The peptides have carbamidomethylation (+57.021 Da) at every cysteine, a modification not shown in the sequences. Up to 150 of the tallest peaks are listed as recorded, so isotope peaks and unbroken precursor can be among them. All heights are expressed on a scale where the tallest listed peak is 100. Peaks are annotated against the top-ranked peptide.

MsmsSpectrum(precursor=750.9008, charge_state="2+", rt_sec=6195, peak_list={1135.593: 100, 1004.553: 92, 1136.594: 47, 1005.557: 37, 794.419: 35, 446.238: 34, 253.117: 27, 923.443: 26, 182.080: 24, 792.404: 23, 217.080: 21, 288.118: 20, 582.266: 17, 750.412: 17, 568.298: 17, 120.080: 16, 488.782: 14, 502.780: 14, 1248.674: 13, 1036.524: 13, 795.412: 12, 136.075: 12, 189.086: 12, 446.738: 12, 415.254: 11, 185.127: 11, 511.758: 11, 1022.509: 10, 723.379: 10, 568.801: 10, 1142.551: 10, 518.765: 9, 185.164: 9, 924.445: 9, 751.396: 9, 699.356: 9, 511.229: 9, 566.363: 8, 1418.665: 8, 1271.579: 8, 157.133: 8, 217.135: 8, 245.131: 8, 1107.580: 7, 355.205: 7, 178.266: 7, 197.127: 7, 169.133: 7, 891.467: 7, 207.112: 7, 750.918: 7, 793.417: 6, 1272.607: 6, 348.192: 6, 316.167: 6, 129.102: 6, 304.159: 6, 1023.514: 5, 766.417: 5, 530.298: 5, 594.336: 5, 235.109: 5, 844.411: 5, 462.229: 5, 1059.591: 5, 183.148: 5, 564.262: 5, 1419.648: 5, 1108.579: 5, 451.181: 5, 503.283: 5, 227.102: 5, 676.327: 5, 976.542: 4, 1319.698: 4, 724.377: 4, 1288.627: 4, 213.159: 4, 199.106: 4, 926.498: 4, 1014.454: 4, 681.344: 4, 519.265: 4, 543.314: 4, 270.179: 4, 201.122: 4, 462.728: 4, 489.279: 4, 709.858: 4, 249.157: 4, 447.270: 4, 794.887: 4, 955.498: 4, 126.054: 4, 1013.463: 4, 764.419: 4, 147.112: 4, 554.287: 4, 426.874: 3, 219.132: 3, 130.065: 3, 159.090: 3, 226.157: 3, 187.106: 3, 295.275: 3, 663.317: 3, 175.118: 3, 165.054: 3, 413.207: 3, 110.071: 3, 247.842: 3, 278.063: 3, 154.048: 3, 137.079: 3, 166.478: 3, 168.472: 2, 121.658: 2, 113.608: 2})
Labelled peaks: 182.080 y1 +Y, 253.117 y2 +A, 1288.627 y11, 213.159 b2 +LV, 447.270 b4 +PH, 594.336 b5 +F, 723.379 b6 +E, 794.419 b7 +A, 891.467 b8 +P, 446.238 b8 2+, 1004.553 b9 +I, 502.780 b9 2+, 1135.593 b10 +M, 568.298 b10 2+, 1248.674 b11 +L, 1319.698 b12 +A, 235.109 y2-H2O, 348.192 y3-H2O, 1036.524 y9-H2O, 185.164 a2, 766.417 a7, 157.133 int. LA-CO, 169.133 int. VP-CO, 185.127 int. LA, 197.127 int. VP, 217.135 int. IM-CO, 245.131 int. IM, 316.167 int. MLA, 511.229 int. PHFE, 582.266 int. PHFEA, 110.071 Imm-H, 120.080 Imm-F, 136.075 Imm-Y, 137.079 Imm-Y M+1, 446.738 b8 2+ M+1, 503.283 b9 2+ M+1, 568.801 b10 2+ M+1, 724.377 b6 M+1, 1005.557 b9 M+1, 1136.594 b10 M+1
Matches:
1. LVPHFEAPIMLAY	99%
Formula: C73H109N15O17S | Matched intensity: 57% | Backbone bonds with an ion: 10 of 12 | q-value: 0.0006 | Measured neutral mass: 1499.787 Da | Peptide ends: one end was not made by the enzyme | Order not fixed by the main ion series: L1-V2, P3-H4

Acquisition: Cleaved with trypsin. The spectra come from LTQ Orbitrap, and fragmentation was by HCD.